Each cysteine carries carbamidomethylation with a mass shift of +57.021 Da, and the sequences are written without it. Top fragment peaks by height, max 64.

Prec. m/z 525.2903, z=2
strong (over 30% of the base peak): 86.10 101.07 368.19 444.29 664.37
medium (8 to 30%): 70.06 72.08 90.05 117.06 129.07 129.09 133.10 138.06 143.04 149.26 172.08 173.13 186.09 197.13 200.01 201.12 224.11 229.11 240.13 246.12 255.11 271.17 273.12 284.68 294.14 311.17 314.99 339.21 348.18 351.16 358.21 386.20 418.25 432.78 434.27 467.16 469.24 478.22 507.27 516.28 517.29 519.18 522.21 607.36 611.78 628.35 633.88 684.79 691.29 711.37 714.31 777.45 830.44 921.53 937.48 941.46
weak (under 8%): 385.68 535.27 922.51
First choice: GAGSLGYGVIR (99%)
Modified residues: none; Formula: C46H76N14O14; Precursor error: -0.5 ppm; Explained intensity: 48%; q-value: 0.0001
Peak identities:
ion	m/z
y6+	664.37
a2+	101.07
imm(L/I)	86.10
y4+	444.29
b5-H2O+	368.19
b4+	273.12
precursor-H2O++	516.28
b5+	386.20
y7+	777.45
b2+	129.07
imm(V)	72.08
b3+	186.09
int. SL	201.12
y5+	607.36
y9+	921.53
int. SL-CO	173.13
b4-H2O+	255.11
y2-NH3+	271.17

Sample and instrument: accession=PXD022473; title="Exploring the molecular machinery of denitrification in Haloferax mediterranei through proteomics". Species: Haloferax mediterranei ATCC 33500. Sample details: strain: R-4 (ATCC 33500); material: membrane fraction (detergent micelles); genotype: wild type; treatment: anaerobic with 50 mM nitrate (denitrifying); time: 6 days anaerobic incubation; medium: 20% salt water with 0.5% yeast extract; extract: Triton X-100 solubilised membrane proteins; method: reversed-phase peptide LC, positive ESI QTOF, Auto MS/MS. Digestion was done with trypsin. Fragmentation was carried out by CID.